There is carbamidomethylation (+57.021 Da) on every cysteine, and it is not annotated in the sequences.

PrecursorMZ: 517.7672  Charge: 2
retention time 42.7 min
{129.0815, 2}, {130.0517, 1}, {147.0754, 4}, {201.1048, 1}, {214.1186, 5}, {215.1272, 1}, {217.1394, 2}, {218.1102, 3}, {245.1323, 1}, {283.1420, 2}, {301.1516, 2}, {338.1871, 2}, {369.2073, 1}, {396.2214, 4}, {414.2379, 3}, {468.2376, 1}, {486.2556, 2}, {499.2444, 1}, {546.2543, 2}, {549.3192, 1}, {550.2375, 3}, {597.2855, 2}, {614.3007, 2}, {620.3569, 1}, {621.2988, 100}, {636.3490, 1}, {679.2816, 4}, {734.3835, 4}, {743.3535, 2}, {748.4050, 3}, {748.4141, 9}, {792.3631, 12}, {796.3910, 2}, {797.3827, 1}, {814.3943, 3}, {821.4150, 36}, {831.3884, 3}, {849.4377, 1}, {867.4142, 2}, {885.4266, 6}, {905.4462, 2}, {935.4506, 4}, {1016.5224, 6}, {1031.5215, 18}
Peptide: VNSLPGEYR
Estimated confidence: firm
Calculated mass: 1033.5193 Da | Cleavages seen: 5 of 8 | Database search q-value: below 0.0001 | Precursor neutral mass: 1033.520 Da
Explained peaks: {"b2": 214.12, "b3-H2O": 283.14, "b3": 301.15, "y2": 338.19, "b4-H2O": 396.22, "b4": 414.24, "y8^2": 468.24, "y5": 621.30, "y6": 734.38, "y7": 821.42, "y8": 935.45}
Apparently also in the isolation window: TVDGLQEAAQ (2+), giving y1 147.08, b5 486.26, y5 546.25, b7 743.35, b8 814.39, y8 831.39, b9 885.43

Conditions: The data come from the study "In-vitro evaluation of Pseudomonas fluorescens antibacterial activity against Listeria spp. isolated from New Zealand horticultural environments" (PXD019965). The sample material stems from Pseudomonas fluorescens. The enzyme used for digestion was trypsin. The spectra were recorded on TripleTOF 6600.